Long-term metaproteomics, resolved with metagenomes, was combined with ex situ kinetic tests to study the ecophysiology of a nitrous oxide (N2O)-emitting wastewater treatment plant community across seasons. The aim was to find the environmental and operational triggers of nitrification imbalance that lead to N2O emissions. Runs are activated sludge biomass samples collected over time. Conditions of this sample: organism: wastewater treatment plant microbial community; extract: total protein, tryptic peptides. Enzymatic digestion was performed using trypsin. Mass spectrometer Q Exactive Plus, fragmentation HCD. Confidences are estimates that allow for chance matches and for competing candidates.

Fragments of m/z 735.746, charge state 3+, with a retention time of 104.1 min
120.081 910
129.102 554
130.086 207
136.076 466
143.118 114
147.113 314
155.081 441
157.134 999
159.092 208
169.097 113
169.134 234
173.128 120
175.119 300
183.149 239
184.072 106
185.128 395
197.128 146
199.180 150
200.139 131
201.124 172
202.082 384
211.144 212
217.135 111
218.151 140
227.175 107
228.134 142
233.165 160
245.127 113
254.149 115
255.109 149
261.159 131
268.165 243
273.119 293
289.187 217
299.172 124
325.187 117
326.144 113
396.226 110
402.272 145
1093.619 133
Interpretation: AINSAIFPGLQGGPLMHVIAAK
Match confidence: 0.90
Intensity explained: 56% | Backbone bonds with an ion: 7 of 21 | Observed mass: 2204.216 Da
What each peak is:
157.134 a2
120.081 imm. F
129.102 y1-H2O
185.128 b2
147.113 y1
273.119 int. NSA
268.165 int. PGL
289.187 y3
130.086 y1-NH3
201.124 y2-NH3
255.109 int. NSA-H2O
402.272 y4
218.151 y2
1093.619 y11
200.139 y2-H2O
299.172 b3
325.187 int. GGPL
396.226 int. PGLQ